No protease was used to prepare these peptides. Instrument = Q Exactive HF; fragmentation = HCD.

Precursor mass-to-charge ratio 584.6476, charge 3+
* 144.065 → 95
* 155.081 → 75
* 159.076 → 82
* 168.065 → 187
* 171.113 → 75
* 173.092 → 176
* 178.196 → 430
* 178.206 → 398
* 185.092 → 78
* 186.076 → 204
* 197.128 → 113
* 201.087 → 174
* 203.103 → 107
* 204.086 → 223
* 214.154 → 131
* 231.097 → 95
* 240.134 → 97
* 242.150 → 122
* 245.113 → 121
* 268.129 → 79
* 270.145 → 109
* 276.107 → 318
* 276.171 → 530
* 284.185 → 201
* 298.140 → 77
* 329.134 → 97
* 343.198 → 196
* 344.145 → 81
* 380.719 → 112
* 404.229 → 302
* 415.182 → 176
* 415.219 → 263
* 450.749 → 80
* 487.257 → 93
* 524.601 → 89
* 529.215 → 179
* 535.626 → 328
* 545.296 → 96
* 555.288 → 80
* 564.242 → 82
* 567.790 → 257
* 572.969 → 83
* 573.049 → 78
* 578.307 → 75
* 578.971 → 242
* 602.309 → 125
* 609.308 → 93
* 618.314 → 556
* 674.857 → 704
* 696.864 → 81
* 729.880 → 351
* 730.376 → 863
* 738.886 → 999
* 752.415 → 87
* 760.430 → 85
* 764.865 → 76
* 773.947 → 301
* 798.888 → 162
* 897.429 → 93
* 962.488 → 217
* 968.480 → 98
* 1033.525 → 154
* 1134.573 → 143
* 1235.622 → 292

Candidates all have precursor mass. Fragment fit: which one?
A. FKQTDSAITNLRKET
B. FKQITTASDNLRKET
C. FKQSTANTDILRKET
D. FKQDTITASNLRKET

FKQITTASDNLRKET, listed as B.

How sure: 0.99
Marked peaks: 155.081: int. TA-H2O; 159.076: int. AS; 173.092: int. TA; 185.092: int. TT-H2O; 203.103: int. TT; 214.154: int. QI-CO; 231.097: y2-H2O; 242.150: int. QI; 276.171: b2; 343.198: int. QIT; 380.719: y6++; 404.229: b3; 535.626: y14+++; 567.790: y10++; 578.971: precursor-NH3+++; 609.308: y11-H2O++; 618.314: y11++; 674.857: y12++; 729.880: y13-H2O++; 730.376: y13-NH3++; 738.886: y13++; 752.415: b13++; 760.430: y6; 962.488: y8; 1033.525: y9; 1134.573: y10; 1235.622: y11